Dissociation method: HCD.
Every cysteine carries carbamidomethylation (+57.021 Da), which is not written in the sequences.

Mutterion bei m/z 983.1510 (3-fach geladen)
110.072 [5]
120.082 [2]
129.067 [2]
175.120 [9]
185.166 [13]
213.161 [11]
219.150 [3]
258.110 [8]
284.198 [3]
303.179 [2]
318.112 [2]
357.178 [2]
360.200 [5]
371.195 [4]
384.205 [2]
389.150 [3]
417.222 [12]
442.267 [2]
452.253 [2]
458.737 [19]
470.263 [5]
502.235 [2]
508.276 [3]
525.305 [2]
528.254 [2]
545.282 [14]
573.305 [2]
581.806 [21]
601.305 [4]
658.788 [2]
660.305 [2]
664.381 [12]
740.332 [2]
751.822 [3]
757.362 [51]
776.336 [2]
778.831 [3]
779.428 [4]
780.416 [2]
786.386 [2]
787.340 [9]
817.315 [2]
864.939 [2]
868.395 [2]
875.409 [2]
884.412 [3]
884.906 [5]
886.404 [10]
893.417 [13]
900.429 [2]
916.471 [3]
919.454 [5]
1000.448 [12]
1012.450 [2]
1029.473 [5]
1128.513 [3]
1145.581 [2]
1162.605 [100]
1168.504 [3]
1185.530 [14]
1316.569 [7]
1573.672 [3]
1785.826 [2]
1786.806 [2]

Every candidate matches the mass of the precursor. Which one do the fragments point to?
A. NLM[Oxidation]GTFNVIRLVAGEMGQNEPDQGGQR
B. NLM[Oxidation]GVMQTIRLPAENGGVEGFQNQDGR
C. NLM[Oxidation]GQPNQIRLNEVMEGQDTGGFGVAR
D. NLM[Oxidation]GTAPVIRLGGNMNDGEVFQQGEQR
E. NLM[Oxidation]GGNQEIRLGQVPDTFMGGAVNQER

A
Ion matches (b and y): 20 for A, 1 for B, 1 for C, 2 for D and 1 for E.

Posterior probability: 99%
Peak identities:
mz,ion
120.082,Imm-F
129.067,int(AG)
175.120,y1
185.166,int(VI-CO)
213.161,int(VI)
258.110,int(AGE)
284.198,int(LVA)
303.179,y2
318.112,int(GEM)
357.178,int(VAGE)
360.200,y3
389.150,int(AGEM)
417.222,y4
528.254,y5-NH3
545.282,y5
581.806,b10(2+)
658.788,y12(2+)
660.305,y6
740.332,y7-NH3
751.822,y14(2+)
757.362,y7
776.336,b7-H2O
778.831,y15-NH3(2+)
787.340,y15(2+)
868.395,y8-H2O
875.409,b8-H2O
884.412,y17-H2O(2+)
884.906,y17-NH3(2+)
886.404,y8
893.417,b8
1000.448,y9
1128.513,y10
1145.581,b10-NH3
1162.605,b10
1168.504,y11-NH3
1185.530,y11
1316.569,y12
1573.672,y15
1785.826,y17